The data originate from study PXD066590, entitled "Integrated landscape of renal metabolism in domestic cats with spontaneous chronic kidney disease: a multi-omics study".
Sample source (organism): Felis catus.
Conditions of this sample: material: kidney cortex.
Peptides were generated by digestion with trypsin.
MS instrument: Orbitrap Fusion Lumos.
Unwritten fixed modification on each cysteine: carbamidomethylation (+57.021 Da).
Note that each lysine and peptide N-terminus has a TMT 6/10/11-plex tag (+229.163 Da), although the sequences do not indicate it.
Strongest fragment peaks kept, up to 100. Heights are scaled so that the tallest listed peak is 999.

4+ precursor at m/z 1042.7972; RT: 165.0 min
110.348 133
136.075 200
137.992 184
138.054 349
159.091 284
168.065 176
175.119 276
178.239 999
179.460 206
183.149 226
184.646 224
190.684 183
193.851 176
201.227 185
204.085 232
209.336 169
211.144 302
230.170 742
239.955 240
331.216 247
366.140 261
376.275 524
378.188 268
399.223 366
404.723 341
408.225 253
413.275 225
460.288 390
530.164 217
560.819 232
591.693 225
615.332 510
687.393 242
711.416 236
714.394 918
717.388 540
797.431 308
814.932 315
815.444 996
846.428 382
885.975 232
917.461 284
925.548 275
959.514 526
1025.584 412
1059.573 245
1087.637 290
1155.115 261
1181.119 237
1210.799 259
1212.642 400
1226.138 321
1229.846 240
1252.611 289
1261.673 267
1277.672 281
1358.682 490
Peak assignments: 175.119 (y1), 460.288 (y4), 717.388 (y7), 846.428 (y8), 959.514 (y9), 1155.115 (y18 2+), 1212.642 (y19 2+), 1358.682 (y21 2+), 615.332 (b4), 714.394 (b5), 815.444 (b6), 1025.584 (b8), 1226.138 (b18 2+), 797.431 (b6-H2O), 399.223 (internal-VLEG), 136.075 (immonium Y), 159.091 (immonium W), 230.170 (intact tag)
Rank 1: DAQAVTPIADQLYEDFSKPFTWQVLEGAEATLR
Reliability: 90%
Modifications: only the fixed ones | Elemental formula: C184[13C]8H293N43[15N]2O58 | Theoretical neutral mass: 4167.1570 Da | Matched intensity: 44% | Bonds covered: 13 of 32 | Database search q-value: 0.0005 | Protein: Haloacid dehalogenase-like hydrolase domain-containing protein 3 (HDHD3, A0ABI7XXH0) | Organism: Felis catus